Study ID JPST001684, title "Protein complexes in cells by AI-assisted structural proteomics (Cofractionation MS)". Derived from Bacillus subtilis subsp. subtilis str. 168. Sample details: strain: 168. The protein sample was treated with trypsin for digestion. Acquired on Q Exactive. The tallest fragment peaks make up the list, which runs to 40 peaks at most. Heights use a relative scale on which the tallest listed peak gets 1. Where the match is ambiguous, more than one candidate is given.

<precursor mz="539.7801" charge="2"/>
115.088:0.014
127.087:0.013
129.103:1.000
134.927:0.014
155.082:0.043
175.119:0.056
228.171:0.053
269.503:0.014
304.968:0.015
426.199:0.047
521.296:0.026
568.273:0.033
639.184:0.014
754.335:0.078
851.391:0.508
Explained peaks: 175.119 y1 +R; 568.273 y4 +YTE; 754.335 y6 +GE; 851.391 y7 +P; 426.199 y7(2+); 228.171 b2 +VK; 127.087 internal PG-CO; 155.082 internal PG
Top hit: VKPGEYTER
Confidence: 99%
Lower-ranked matches: none
Mods: none; Chemical formula: C47H75N13O16; Monoisotopic mass: 1077.5455 Da; Share of listed intensity explained: 43%; Bonds covered: 4 of 8; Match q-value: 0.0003; Protein's organism: Bacillus subtilis; Residues whose order the peaks leave open: V1-K2, G4-E5, Y6-E8